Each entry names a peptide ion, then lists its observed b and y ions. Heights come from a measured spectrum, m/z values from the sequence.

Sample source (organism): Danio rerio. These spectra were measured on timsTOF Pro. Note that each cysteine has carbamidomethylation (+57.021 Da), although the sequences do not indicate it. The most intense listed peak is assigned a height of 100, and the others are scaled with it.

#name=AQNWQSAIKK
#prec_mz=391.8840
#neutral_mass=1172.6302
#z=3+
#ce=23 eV
974.542  22 = y(8)
860.499  20 = y(7)
715.316  37 = b(6)
674.420  70 = y(6)
546.361  100 = y(5)
500.225  32 = b(4)
487.775  73 = y(8)(2+)
459.329  33 = y(4)
430.753  24 = y(7)(2+)
388.292  41 = y(3)
337.713  46 = y(6)(2+)
314.146  49 = b(3)
275.208  52 = y(2)

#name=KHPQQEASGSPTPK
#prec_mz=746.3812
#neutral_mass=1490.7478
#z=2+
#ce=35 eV
1248.597  12 = b(12)
1226.601  25 = y(12)
1129.548  39 = y(11)
1050.496  25 = b(10)
1001.490  53 = y(10)
906.443  40 = b(8)
873.431  44 = y(9)
748.374  32 = b(6)
744.389  52 = y(8)
673.352  85 = y(7)
619.331  65 = b(5)
586.320  28 = y(6)
529.298  43 = y(5)
491.272  59 = b(4)
442.266  60 = y(4)
363.214  83 = b(3)
345.213  15 = y(3)
266.161  100 = b(2)
244.166  61 = y(2)

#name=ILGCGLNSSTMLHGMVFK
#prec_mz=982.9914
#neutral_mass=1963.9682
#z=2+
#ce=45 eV
1150.575  10 = y(10)
831.455  25 = y(7)
728.376  10 = b(7)
718.370  53 = y(6)
581.312  70 = y(5)
524.290  35 = y(4)
501.249  14 = b(5)
444.228  25 = b(4)
294.181  100 = y(2)
284.197  50 = b(3)

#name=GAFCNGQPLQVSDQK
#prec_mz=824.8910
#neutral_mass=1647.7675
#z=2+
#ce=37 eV
1213.617  15 = y(11)
1099.574  34 = y(10)
1073.483  40 = b(10)
1042.553  55 = y(9)
945.425  30 = b(9)
914.494  100 = y(8)
832.341  31 = b(8)
817.441  24 = y(7)
735.288  48 = b(7)
704.357  28 = y(6)
607.229  40 = b(6)
576.299  18 = y(5)
550.208  18 = b(5)
477.230  67 = y(4)
436.165  70 = b(4)
390.198  63 = y(3)
276.134  90 = b(3)
275.171  58 = y(2)

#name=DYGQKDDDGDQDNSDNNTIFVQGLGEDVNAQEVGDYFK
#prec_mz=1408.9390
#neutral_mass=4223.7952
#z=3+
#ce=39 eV
1620.677  60 = b(30)(2+)
1178.975  16 = b(21)(2+)
1170.543  53 = y(10)
1109.402  71 = b(10)
1058.005  80 = y(19)(2+)
1056.500  87 = y(9)
984.471  93 = y(18)(2+)
934.937  100 = y(17)(2+)
822.326  44 = b(7)
629.293  38 = y(5)
572.271  78 = y(4)
294.181  80 = y(2)

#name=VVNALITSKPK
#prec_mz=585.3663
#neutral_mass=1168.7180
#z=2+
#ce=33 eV
1070.657  8 = y(10)
971.588  26 = y(9)
926.567  5 = b(9)
857.545  26 = y(8)
786.508  37 = y(7)
711.440  2 = b(7)
673.424  100 = y(6)
610.392  15 = b(6)
560.340  85 = y(5)
497.308  12 = b(5)
459.293  49 = y(4)
384.224  33 = b(4)
372.261  20 = y(3)
313.187  43 = b(3)
244.166  7 = y(2)
199.144  12 = b(2)

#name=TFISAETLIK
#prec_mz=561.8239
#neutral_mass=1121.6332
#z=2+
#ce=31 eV
1021.593  15 = y(9)
874.524  60 = y(8)
863.451  29 = b(8)
761.440  51 = y(7)
674.408  63 = y(6)
649.319  13 = b(6)
603.371  100 = y(5)
520.277  12 = b(5)
474.329  46 = y(4)
449.239  46 = b(4)
260.197  43 = y(2)
249.123  25 = b(2)

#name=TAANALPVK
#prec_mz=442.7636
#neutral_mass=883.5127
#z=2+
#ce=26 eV
783.472  11 = y(8)
712.435  57 = y(7)
641.398  44 = y(6)
639.346  3 = b(7)
542.293  6 = b(6)
527.355  20 = y(5)
456.318  34 = y(4)
429.209  10 = b(5)
358.172  5 = b(4)
343.234  100 = y(3)
246.181  6 = y(2)
244.129  7 = b(3)

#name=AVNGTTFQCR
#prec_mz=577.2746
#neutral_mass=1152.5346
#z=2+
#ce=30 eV
983.436  18 = y(8)
869.393  52 = y(7)
812.372  100 = y(6)
711.324  37 = y(5)
610.277  17 = y(4)

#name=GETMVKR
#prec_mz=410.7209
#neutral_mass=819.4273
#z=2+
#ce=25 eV
763.413  7 = y(6)
646.323  7 = b(6)
634.370  86 = y(5)
533.323  78 = y(4)
402.282  100 = y(3)
303.214  25 = y(2)
288.119  17 = b(3)

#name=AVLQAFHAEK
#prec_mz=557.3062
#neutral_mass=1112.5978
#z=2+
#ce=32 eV
1042.568  17 = y(9)
967.500  8 = b(9)
943.500  61 = y(8)
838.457  17 = b(8)
830.416  64 = y(7)
767.420  8 = b(7)
702.357  100 = y(6)
631.320  64 = y(5)
630.361  10 = b(6)
484.251  31 = y(4)
483.293  13 = b(5)
412.255  20 = b(4)
347.193  26 = y(3)
284.197  28 = b(3)
276.155  23 = y(2)